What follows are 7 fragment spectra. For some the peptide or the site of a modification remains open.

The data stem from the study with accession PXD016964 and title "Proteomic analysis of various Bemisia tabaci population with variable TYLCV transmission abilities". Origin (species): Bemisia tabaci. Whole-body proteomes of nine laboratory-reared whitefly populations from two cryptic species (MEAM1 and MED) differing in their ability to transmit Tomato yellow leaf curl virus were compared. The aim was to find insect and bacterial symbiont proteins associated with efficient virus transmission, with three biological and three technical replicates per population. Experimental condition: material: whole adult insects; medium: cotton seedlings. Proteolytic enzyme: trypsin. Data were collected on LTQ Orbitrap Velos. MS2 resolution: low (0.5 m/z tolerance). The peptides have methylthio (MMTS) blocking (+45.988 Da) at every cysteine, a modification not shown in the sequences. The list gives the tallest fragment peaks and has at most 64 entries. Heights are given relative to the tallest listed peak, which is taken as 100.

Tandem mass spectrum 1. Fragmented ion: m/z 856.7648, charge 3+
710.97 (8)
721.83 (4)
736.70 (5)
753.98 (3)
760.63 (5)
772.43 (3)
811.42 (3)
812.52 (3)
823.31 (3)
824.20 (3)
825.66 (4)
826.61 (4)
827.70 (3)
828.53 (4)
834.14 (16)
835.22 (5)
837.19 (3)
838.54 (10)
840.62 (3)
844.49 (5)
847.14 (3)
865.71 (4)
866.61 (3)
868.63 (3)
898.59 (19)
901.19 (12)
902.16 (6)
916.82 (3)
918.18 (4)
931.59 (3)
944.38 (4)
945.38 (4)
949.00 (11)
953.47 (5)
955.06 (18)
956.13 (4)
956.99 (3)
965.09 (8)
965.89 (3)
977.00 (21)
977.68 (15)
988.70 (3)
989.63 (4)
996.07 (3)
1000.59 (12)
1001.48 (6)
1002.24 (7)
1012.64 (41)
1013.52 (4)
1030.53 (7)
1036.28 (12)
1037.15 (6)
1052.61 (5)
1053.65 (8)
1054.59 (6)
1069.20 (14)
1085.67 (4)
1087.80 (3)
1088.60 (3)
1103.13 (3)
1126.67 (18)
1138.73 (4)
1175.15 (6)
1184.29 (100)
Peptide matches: {"SLDDLDLEFVDM(+15.99)YLIHAPFGIK picked at isotope +1": "98%"}
Elemental formula: C119H179N25O36S | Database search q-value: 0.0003 | Precursor neutral mass: 2567.273 Da (M+1 peak)
Fragment assignments: 834.14 -> y14++, 898.59 -> y15++, 955.06 -> y16++, 1012.64 -> y17++, 1069.20 -> y18++, 1184.29 -> y20++, 772.43 -> b7, 901.19 -> b8, 977.68 -> y9-H2O, 902.16 -> b8 iso1

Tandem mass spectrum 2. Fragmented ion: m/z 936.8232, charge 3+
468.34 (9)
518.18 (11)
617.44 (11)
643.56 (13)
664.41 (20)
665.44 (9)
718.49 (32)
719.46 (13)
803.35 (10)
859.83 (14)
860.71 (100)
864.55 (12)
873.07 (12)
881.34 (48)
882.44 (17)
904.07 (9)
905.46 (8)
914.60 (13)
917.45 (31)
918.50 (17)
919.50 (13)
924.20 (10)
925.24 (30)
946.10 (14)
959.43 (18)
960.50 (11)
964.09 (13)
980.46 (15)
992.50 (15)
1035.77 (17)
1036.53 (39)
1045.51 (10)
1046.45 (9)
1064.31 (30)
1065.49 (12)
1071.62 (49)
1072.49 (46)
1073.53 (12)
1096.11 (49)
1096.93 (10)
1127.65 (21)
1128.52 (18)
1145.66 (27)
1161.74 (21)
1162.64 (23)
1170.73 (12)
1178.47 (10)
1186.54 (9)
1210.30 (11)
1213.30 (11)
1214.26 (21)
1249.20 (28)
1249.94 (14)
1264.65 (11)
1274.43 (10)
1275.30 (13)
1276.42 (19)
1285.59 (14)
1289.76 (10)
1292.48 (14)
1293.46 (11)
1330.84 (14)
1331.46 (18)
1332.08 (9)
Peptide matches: {"APADLPVPVVINVTENNFNWVEELK picked at isotope +1": "85%"}
Elemental formula: C129H199N31O39 | Precursor neutral mass: 2807.448 Da (M+1 peak)
Fragment assignments: 518.18 -> y4, 617.44 -> y5, 803.35 -> y6, 917.45 -> y7, 1064.31 -> y8, 1178.47 -> y9, 1292.48 -> y10, 925.24 -> y15++, 1170.73 -> y20++, 468.34 -> b5, 664.41 -> b7, 959.43 -> b10, 1186.54 -> b12, 1285.59 -> b13, 643.56 -> b13++, 946.10 -> b18++, 1096.11 -> b20++, 1145.66 -> b21++, 1210.30 -> b22++, 1331.46 -> b24++, 665.44 -> b7 iso1, 918.50 -> y7 iso1, 960.50 -> b10 iso1, 1065.49 -> y8 iso1, 1293.46 -> y10 iso1

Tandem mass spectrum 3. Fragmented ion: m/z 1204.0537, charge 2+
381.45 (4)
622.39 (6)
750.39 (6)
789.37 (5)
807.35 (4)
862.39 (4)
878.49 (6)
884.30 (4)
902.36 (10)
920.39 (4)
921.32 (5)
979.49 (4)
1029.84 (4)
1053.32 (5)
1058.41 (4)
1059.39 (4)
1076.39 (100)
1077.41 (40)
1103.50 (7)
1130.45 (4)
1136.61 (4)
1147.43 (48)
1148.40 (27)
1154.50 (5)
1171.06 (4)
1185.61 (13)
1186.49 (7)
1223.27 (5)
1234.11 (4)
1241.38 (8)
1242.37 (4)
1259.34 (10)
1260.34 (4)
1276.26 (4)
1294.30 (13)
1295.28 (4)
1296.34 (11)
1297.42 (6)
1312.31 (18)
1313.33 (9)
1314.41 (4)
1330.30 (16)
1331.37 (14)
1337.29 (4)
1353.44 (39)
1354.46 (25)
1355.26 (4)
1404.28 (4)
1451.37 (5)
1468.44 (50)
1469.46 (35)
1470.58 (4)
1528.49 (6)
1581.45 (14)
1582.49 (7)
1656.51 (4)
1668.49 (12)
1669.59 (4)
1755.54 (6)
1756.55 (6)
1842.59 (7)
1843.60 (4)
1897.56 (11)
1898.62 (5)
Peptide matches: {"SLFSESSSIDGCAPTQQIQSFK picked at isotope +1": "99%"}
Elemental formula: C102H160N26O37S2 | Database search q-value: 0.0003 | Precursor neutral mass: 2406.093 Da (M+1 peak)
Fragment assignments: 750.39 -> y6, 979.49 -> y8, 1076.39 -> y9, 1147.43 -> y10, 1296.34 -> y11, 1353.44 -> y12, 1468.44 -> y13, 1581.45 -> y14, 1668.49 -> y15, 1755.54 -> y16, 1842.59 -> y17, 1029.84 -> y19++, 1103.50 -> y20++, 1053.32 -> b10, 1259.34 -> b12, 1330.30 -> b13, 1528.49 -> b15, 1656.51 -> b16, 1897.56 -> b18, 1058.41 -> y9-H2O, 1059.39 -> y9-NH3, 1130.45 -> y10-NH3, 1451.37 -> y13-NH3, 1241.38 -> b12-H2O, 1312.31 -> b13-H2O, 1077.41 -> y9 iso1, 1148.40 -> y10 iso1, 1242.37 -> b12-H2O iso1, 1260.34 -> b12 iso1, 1297.42 -> y11 iso1, 1313.33 -> b13-H2O iso1, 1331.37 -> b13 iso1, 1354.46 -> y12 iso1, 1469.46 -> y13 iso1, 1582.49 -> y14 iso1, 1669.59 -> y15 iso1, 1843.60 -> y17 iso1, 1898.62 -> b18 iso1

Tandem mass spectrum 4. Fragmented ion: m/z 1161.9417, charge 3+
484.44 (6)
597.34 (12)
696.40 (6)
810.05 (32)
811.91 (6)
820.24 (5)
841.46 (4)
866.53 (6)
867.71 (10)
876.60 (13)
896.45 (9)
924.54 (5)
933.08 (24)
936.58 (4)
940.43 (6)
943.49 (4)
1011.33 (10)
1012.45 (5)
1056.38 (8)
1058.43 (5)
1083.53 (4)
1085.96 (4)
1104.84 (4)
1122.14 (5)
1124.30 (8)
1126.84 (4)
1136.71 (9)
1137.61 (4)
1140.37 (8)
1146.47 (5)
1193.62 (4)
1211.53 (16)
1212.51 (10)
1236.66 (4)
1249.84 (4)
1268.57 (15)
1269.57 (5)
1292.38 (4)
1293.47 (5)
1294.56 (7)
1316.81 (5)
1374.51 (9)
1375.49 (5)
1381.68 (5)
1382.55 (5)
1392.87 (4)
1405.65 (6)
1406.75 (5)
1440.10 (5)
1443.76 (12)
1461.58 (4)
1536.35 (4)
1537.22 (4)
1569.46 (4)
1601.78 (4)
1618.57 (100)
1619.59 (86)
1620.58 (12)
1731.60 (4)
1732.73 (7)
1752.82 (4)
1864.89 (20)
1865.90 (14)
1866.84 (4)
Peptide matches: {"IKIEIPLEEQVLMSQIPFYSIDYEEQLSK picked at isotope +1": "90%"}
Elemental formula: C160H252N34O50S | Precursor neutral mass: 3482.803 Da (M+1 peak)
Fragment assignments: 896.45 -> y7, 1011.33 -> y8, 1124.30 -> y9, 1211.53 -> y10, 1374.51 -> y11, 1618.57 -> y13, 810.05 -> y13++, 1731.60 -> y14, 866.53 -> y14++, 1443.76 -> y24++, 936.58 -> b8, 1193.62 -> b10, 1405.65 -> b12, 876.60 -> b15++, 1864.89 -> b16, 933.08 -> b16++, 1136.71 -> b19++, 1236.66 -> b21++, 1440.10 -> b24++, 597.34 -> b5 or b10++, 867.71 -> b15-H2O++ or b15-NH3++, 1012.45 -> y8 iso1, 1212.51 -> y10 iso1, 1375.49 -> y11 iso1, 1406.75 -> b12 iso1, 1619.59 -> y13 iso1, 1865.90 -> b16 iso1

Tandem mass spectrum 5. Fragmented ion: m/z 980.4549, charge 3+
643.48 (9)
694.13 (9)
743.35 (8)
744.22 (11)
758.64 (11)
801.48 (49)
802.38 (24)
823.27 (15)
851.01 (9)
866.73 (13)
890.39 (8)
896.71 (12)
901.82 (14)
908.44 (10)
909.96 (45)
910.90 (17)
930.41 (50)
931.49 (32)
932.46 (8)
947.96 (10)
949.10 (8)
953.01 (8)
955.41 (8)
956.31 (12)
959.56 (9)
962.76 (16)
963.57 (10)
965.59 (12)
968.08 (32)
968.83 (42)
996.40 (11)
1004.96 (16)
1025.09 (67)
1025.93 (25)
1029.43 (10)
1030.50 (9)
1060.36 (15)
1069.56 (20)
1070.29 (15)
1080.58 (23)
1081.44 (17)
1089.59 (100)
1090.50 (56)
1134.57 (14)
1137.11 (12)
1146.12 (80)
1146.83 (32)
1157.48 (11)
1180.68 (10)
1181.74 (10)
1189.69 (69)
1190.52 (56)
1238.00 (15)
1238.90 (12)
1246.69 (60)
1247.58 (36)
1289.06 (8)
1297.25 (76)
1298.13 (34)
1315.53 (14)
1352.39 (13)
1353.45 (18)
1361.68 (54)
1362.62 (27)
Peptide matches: {"SEETNSLETESSEETKQVEPESVELK picked at isotope +1": "99%"}
Elemental formula: C120H196N30O55 | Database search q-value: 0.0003 | Precursor neutral mass: 2938.343 Da (M+1 peak)
Fragment assignments: 801.48 -> y7, 930.41 -> y8, 1029.43 -> y9, 1157.48 -> y10, 643.48 -> y11++, 694.13 -> y12++, 758.64 -> y13++, 823.27 -> y14++, 866.73 -> y15++, 909.96 -> y16++, 1025.09 -> y18++, 1089.59 -> y19++, 1146.12 -> y20++, 1189.69 -> y21++, 1246.69 -> y22++, 1297.25 -> y23++, 1361.68 -> y24++, 890.39 -> b8, 955.41 -> b17++, 1004.96 -> b18++, 1069.56 -> b19++, 1289.06 -> y23-NH3++, 743.35 -> b7-H2O, 802.38 -> y7 iso1, 931.49 -> y8 iso1

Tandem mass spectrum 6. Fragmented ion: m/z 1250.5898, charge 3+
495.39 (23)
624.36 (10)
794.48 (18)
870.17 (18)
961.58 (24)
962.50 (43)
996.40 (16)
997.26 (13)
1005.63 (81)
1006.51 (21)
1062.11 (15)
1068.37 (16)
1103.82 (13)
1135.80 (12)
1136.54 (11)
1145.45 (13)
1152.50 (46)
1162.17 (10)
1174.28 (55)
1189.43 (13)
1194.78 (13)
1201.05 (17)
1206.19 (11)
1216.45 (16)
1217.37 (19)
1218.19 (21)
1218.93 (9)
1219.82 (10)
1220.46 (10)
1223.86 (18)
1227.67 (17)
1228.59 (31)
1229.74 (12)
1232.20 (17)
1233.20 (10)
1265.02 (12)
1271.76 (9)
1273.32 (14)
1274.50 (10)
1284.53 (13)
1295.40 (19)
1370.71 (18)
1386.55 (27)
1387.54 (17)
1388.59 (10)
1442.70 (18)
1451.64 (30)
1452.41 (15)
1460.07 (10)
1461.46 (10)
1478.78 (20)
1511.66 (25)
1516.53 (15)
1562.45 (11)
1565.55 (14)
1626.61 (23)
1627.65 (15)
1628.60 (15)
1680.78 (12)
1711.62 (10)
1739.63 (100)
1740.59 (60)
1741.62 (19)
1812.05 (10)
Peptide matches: {"LDDFLQDYREPSFLPGGGQNIIQCSDGNKPPPGK picked at isotope +1": "70%", "LDDFLQ(+0.98)DYREPSFLPGGGQNIIQCSDGNKPPPGK": "5%", "LDDFLQDYREPSFLPGGGQNIIQ(+0.98)CSDGNKPPPGK": "5%"}
Precursor neutral mass: 3748.748 Da (M+1 peak)
Fragment assignments (first sequence): 495.39 -> y5, 794.48 -> y8, 996.40 -> y10, 1145.45 -> y11, 1273.32 -> y12, 1386.55 -> y13, 1005.63 -> y20++, 1062.11 -> y21++, 1227.67 -> y24++, 1451.64 -> y27++, 1174.28 -> y32+++, 1295.40 -> b10, 1626.61 -> b13, 1739.63 -> b14, 1068.37 -> b19++, 1442.70 -> y27-H2O++, 1461.46 -> b12-H2O, 1135.80 -> y22++ or y31+++, 997.26 -> y10 iso1, 1274.50 -> y12 iso1, 1387.54 -> y13 iso1, 1740.59 -> b14 iso1

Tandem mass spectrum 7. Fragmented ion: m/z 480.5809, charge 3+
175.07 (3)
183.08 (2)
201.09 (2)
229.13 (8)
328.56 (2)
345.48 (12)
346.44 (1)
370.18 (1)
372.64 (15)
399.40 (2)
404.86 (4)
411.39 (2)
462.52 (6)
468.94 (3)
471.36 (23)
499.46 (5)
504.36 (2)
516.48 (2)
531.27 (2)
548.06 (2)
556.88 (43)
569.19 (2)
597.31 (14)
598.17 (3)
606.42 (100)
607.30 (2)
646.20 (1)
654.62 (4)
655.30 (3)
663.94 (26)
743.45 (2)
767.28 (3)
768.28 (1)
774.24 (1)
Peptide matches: {"IDVN(+0.98)GNNAHPLFK": "70%", "IDVNGNN(+0.98)AHPLFK": "5%", "IDVNGN(+0.98)NAHPLFK": "5%"}
Localization is not certain.
Precursor neutral mass: 1438.721 Da
Fragment assignments (first sequence): 499.46 -> y9++, 556.88 -> y10++, 606.42 -> y11++, 663.94 -> y12++, 229.13 -> b2, 468.94 -> b9++, 201.09 -> a2, 597.31 -> b6-NH3 or y11-H2O++